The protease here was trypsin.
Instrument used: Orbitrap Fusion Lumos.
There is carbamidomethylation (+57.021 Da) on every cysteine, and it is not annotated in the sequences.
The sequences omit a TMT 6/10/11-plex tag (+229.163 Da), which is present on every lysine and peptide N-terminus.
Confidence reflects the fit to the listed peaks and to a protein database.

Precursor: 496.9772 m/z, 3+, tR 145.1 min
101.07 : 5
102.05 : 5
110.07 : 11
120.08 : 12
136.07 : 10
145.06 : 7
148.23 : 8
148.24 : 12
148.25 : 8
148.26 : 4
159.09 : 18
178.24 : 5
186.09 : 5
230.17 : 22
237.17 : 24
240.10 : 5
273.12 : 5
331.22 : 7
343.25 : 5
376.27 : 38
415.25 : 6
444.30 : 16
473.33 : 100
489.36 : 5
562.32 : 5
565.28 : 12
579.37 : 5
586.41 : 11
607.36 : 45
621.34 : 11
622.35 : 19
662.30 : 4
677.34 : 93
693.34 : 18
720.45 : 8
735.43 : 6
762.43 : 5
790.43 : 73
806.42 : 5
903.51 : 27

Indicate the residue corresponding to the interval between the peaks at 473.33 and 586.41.
The observed gap, 113.08, agrees with the residue mass of leucine or isoleucine (L/I), 113.08.

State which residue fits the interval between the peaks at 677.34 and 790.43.
The residue matching the gap of 113.09 is leucine or isoleucine (L/I), residue mass 113.08.

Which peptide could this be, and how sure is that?
NAFDLLLPK 0.99

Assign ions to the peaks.
y1 at 376.27, y2 at 473.33, y2(2+) at 237.17, y3 at 586.41, b2 at 415.25, b3 at 562.32, b4 at 677.34, b5 at 790.43, b6 at 903.51, a5 at 762.43, imm(F) at 120.08, whole tag at 230.17

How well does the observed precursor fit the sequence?
Calculated m/z 496.9779 implies an error of -1.3 ppm.

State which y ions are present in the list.
y1, y2 and y3.

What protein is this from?
Adenylosuccinate lyase (ADSL, A0ABI8ADP7), residues 132 to 140.